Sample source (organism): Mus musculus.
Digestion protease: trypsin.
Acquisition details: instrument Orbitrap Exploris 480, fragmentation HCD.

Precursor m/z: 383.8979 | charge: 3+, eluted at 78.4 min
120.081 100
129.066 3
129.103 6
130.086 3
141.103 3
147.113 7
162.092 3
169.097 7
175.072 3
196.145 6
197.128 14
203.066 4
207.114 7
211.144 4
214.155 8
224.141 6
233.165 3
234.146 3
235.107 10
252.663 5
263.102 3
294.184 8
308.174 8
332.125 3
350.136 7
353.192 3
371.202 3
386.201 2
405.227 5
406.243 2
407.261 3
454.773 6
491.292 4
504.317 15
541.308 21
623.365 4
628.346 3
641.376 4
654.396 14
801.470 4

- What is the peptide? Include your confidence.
    QLPAVHPLFK (confidence 99%)

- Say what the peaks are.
  147.113 y1+
294.184 y2+
407.261 y3+
504.317 y4+
252.663 y4++
641.376 y5+
406.243 y7++
454.773 y8++
129.103 y1-H2O+
130.086 y1-NH3+
224.141 b2-H2O+
491.292 b5-H2O+
628.346 b6-H2O+
214.155 a2+
141.103 int. PA-CO
169.097 int. PA
211.144 int. LP
308.174 int. AVH
405.227 int. PAVH
120.081 imm(F)
Another precursor seems to contribute: FSDFLGLHSK, 3+, precursor 384.20. Ions: y2+ 234.146, b2+ 235.107, b3+ 350.136, y3+ 371.202, y5+ 541.308, y6+ 654.396